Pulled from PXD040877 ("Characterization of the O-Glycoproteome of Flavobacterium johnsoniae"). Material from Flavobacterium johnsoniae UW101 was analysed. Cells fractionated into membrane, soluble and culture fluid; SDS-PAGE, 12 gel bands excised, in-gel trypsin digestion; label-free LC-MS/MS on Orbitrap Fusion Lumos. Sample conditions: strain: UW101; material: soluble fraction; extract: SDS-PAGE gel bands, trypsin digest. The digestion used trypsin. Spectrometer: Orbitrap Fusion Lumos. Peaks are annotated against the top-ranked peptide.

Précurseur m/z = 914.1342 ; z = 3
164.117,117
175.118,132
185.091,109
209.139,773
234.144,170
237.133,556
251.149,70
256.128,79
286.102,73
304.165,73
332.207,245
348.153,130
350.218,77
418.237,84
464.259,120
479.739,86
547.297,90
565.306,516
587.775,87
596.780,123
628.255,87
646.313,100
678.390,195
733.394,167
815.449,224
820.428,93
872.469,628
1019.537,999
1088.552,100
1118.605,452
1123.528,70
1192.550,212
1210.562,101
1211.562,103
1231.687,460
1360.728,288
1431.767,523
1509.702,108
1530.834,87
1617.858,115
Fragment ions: 175.118 y1 +R, 418.237 y4 +SGV, 678.390 y6 +LF, 815.449 y7 +H, 872.469 y8 +G, 1019.537 y9 +F, 1118.605 y10 +V, 1231.687 y11 +L, 1360.728 y12 +E, 1431.767 y13 +A, 1530.834 y14 +V, 1617.858 y15 +S, 237.133 b2 +HV, 350.218 b3 +I, 464.259 b4 +N, 565.306 b5 +T, 733.394 b7 +PA, 820.428 b8 +S, 1123.528 b11 +SSE, 1210.562 b12 +S, 1509.702 b15 +VAE, 1088.552 b21++, 332.207 b3-H2O, 547.297 b5-H2O, 1192.550 b12-H2O, 596.780 b12-H2O++, 646.313 b13-H2O++, 209.139 a2, 251.149 internal HL, 256.128 internal PAS, 304.165 internal VFG, 1211.562 b12 M+1
Best match: HVINTPASSSESVAELVFGHLFSGVR, probability 99%
Mods: none
Formula: C122H190N34O38
Monoisotopic mass: 2739.3980 Da
Share of listed intensity explained: 90%
Cleavages seen: 19 of 25
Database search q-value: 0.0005
Protein match: D-isomer specific 2-hydroxyacid dehydrogenase, NAD-binding (Fjoh_2461, A5FH27)
Organism: Flavobacterium johnsoniae
Termini: one end was not made by the enzyme